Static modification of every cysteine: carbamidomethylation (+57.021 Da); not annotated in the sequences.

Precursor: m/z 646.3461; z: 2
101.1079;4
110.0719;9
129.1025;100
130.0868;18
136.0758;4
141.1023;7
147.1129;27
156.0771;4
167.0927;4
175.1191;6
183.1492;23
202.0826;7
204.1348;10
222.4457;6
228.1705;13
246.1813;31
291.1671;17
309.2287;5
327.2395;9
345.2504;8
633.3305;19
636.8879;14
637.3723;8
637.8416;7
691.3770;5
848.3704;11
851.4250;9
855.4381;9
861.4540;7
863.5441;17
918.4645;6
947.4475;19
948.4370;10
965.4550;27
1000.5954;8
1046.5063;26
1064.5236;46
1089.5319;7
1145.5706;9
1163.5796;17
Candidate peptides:
1. KVVNCSCVVVK	secure
Elemental formula: C54H98N16O16S2 | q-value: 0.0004 | Source protein: 40S ribosomal protein S12 (BJF96_g9969, A0A2J8D1Z1) | Protein's organism: Verticillium dahliae | Neutral mass: 1290.678 Da
Identified fragments:
101.1079;4 (a(1))
110.0719;9 (n/a)
129.1025;100 (y(1)-18)
130.0868;18 (y(1)-17)
136.0758;4 (n/a)
141.1023;7 (n/a)
147.1129;27 (y(1))
156.0771;4 (n/a)
167.0927;4 (n/a)
175.1191;6 (n/a)
183.1492;23 (n/a)
202.0826;7 (n/a)
204.1348;10 (n/a)
222.4457;6 (n/a)
228.1705;13 (b(2))
246.1813;31 (y(2))
291.1671;17 (n/a)
309.2287;5 (b(3)-18)
327.2395;9 (b(3))
345.2504;8 (y(3))
633.3305;19 (n/a)
636.8879;14 (n/a)
637.3723;8 (n/a)
637.8416;7 (parent-17^2)
691.3770;5 (y(6))
848.3704;11 (b(7))
851.4250;9 (y(7))
855.4381;9 (n/a)
861.4540;7 (n/a)
863.5441;17 (n/a)
918.4645;6 (n/a)
947.4475;19 (b(8))
948.4370;10 (y(8)-17)
965.4550;27 (y(8))
1000.5954;8 (n/a)
1046.5063;26 (b(9))
1064.5236;46 (y(9))
1089.5319;7 (n/a)
1145.5706;9 (b(10))
1163.5796;17 (y(10))

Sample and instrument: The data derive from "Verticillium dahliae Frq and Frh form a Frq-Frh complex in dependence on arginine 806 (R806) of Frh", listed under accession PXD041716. Sample: Verticillium dahliae JR2. Recorded for this sample: strain: JR2; material: mycelium; medium: simulated xylem medium; time: 2 days; extract: GFP pull-down eluate. Enzyme: trypsin. The instrument used was Q Exactive HF. The software merged each recognised isotope cluster into one peak at charge 1.